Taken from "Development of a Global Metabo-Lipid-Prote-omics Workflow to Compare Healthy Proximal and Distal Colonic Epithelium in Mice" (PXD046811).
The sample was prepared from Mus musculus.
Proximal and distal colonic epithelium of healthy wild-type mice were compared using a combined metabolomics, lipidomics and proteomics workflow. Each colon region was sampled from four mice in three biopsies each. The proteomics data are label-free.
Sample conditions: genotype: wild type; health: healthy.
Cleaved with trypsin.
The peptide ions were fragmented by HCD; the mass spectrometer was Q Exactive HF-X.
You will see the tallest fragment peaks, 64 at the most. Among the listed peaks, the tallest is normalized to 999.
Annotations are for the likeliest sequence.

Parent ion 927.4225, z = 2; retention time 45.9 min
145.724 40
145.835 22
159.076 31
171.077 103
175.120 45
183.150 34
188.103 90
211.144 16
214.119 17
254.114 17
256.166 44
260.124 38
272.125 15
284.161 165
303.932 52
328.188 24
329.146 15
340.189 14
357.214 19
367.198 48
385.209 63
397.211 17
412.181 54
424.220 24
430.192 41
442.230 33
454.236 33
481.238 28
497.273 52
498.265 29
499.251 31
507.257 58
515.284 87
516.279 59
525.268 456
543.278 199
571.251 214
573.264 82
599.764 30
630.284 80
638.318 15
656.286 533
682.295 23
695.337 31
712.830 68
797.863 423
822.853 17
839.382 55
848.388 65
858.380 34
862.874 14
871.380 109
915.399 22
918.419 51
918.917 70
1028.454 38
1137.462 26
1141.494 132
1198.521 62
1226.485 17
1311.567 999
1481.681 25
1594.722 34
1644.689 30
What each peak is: y1 = 175.120, y5 = 573.264, y6 = 630.284, y8 = 858.380, y9 = 915.399, y10 = 1028.454, y11 = 1141.494, y11^2+ = 571.251, y12 = 1198.521, y12^2+ = 599.764, y13 = 1311.567, y13^2+ = 656.286, y14^2+ = 712.830, y15 = 1481.681, y16 = 1594.722, y16^2+ = 797.863, y17^2+ = 848.388, b2 = 159.076, b3 = 260.124, b5 = 430.192, b6 = 543.278, y17-H2O^2+ = 839.382, b5-H2O = 412.181, b6-H2O = 525.268, b7-H2O = 638.318, b8-H2O = 695.337, a6 = 515.284, prec-H2O^2+ = 918.419, prec-NH3^2+ = 918.917, internal P[Oxidation]G = 171.077, internal GTP[Oxidation]-H2O = 254.114, internal GTP[Oxidation] = 272.125, internal P[Oxidation]GL = 284.161, internal GTP[Oxidation]G = 329.146, internal TP[Oxidation]GL = 385.209, internal P[Oxidation]GLP[Oxidation] = 397.211
Top hit: TGTP[Oxidation]GLP[Oxidation]GP[Oxidation]P[Oxidation]GPMGP[Oxidation]P[Oxidation]GDR
Confidence: moderate, 75%
Neutral mass: 1852.830 Da